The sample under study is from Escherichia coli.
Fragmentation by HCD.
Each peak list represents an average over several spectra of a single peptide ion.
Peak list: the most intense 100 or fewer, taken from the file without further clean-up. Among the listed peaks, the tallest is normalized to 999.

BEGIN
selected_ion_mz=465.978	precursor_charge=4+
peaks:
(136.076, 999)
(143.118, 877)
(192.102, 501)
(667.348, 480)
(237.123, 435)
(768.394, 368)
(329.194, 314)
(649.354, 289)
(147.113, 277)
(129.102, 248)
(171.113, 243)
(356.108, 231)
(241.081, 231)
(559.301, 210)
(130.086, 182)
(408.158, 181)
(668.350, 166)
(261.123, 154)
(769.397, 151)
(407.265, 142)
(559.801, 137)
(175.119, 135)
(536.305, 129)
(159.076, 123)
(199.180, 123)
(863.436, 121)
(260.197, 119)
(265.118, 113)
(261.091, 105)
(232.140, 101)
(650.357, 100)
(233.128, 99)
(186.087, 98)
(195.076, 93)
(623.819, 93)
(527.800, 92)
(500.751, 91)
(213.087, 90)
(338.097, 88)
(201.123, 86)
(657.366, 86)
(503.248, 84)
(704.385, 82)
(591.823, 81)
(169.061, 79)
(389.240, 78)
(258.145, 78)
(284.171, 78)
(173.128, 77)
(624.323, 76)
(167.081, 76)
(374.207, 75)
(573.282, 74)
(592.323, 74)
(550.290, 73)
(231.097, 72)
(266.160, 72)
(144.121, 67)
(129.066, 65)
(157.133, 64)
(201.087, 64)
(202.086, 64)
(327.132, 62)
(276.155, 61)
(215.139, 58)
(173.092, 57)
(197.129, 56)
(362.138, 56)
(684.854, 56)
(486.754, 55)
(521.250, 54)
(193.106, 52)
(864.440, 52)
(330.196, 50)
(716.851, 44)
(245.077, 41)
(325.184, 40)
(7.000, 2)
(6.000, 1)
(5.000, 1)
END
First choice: GLEEDAEGLRAFAAM(ox)HK [0.99]
Modifications: oxidation on M15; Matched intensity: 26%; Bond coverage: 8 of 16; Source protein: Aspartate aminotransferase (aspC, P00509); Residues whose order the peaks leave open: G1-L2, D5-A6, G8-F12, A13-M15
What each peak is:
129.102,y1-18
130.086,y1-17
143.118,a2
144.121,a2 13C
147.113,y1
171.113,b2
266.160,y2-18
284.171,y2
521.250,y14(3+)
559.301,y10(2+)
559.801,y10(2+) 13C
573.282,y5
591.823,y11-64(2+)
592.323,y11-64(2+) 13C
623.819,y11(2+)
624.323,y11(2+) 13C
684.854,y13-64(2+)
716.851,y13(2+)